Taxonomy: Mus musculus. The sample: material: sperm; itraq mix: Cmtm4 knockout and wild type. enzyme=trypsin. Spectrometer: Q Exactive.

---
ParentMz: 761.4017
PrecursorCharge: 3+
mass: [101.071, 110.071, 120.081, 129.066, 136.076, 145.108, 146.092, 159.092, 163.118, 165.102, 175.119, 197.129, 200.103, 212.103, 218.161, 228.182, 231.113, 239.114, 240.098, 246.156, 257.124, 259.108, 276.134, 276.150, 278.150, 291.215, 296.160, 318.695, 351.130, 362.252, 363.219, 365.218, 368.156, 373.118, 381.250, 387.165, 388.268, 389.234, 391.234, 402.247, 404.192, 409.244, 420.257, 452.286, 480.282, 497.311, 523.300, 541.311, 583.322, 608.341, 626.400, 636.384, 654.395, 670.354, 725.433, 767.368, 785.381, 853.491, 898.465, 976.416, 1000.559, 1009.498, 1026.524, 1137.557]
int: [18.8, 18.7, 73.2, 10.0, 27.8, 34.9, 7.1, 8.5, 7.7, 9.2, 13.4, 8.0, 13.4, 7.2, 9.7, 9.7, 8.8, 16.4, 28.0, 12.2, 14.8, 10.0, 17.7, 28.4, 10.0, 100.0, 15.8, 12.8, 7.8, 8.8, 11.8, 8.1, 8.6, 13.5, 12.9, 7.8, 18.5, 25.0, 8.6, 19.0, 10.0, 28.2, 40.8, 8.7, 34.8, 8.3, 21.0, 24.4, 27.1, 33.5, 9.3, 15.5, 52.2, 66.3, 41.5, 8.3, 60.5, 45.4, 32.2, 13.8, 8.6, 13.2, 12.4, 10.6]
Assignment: [iTRAQ4plex]-TPPTLAQFQQQIDSYEK[iTRAQ4plex]
Assignment confidence: 0.99
Close rivals: none in contention
PTMs: an iTRAQ 4-plex tag on the N-terminus and an iTRAQ 4-plex tag on K17; Chemical formula: C97[13C]6H160N24[15N]2O32; Share of listed intensity explained: 72%; Protein match: Dynein axonemal heavy chain 17 (Dnah17, Q69Z23); Protein positions: 1025-1041; Protein's organism: Mus musculus
Peak assignments: 291.215: y1 | 120.081: imm F | 670.354: y4 | 785.381: y5 | 654.395: b5 | 853.491: b7 | 725.433: b6 | 420.257: y2 | 145.108: intact tag | 480.282: PPTLA internal | 608.341: PPTLAQ internal | 898.465: y6 | 409.244: PPTL internal | 136.076: imm Y | 583.322: y3 | 541.311: b4 | 523.300: b4-H2O | 402.247: y2-H2O | 101.071: imm Q | 276.134: QF internal | 296.160: PPT internal | 636.384: b5-H2O | 257.124: QQ internal | 200.103: AQ internal | 1009.498: y7-NH3 | 1026.524: y7 | 246.156: b1 | 1137.557: y8-NH3 | 404.192: QFQ internal | 278.150: PPT-H2O internal | 218.161: a1 | 626.400: a5 | 1000.559: b8 | 767.368: y5-H2O